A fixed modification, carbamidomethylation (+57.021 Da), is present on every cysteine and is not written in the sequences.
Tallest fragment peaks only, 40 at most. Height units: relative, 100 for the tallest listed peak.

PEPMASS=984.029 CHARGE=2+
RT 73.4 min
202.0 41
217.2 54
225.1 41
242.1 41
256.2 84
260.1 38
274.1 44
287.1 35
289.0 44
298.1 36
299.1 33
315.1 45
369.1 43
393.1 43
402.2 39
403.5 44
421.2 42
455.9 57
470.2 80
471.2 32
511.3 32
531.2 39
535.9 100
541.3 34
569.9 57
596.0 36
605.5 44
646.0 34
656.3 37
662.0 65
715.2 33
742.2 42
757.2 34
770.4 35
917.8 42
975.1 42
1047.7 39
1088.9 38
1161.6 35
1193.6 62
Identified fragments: y2 = 260.1 | y4 = 470.2 | y5 = 656.3 | y6 = 770.4 | y9 = 1193.6 | b2 = 202.0 | b3 = 315.1 | y2-H2O = 242.1 | b3-NH3 = 298.1 | b4-NH3 = 369.1 | a3 = 287.1 | precursor-H2O++ = 975.1 | y4 M+1 = 471.2
Likeliest peptide: SNLASMGIYIFNWPLLK
Est. probability: 99%
Modifications: none
Formula: C94H143N21O23S
Bonds covered: 7 of 16
Taxon: Bacillus subtilis
Precursor neutral mass: 1966.043 Da
Stretches of unproven order: S1-N2, A4-I8, Y9-F11, P14-L15, L16-K17

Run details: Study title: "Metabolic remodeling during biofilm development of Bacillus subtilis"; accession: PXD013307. This one is from Bacillus subtilis subsp. subtilis NCIB 3610 = ATCC 6051 = DSM 10. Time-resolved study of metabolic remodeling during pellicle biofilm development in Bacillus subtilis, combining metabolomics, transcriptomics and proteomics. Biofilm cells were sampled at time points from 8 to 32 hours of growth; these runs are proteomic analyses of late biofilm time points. Sample conditions: strain: NCIB 3610; material: pellicle biofilm cells; time: 32 h. Proteins were proteolysed with trypsin. Fragmentation = HCD. The fragment scans are low resolution (about ±0.5 m/z).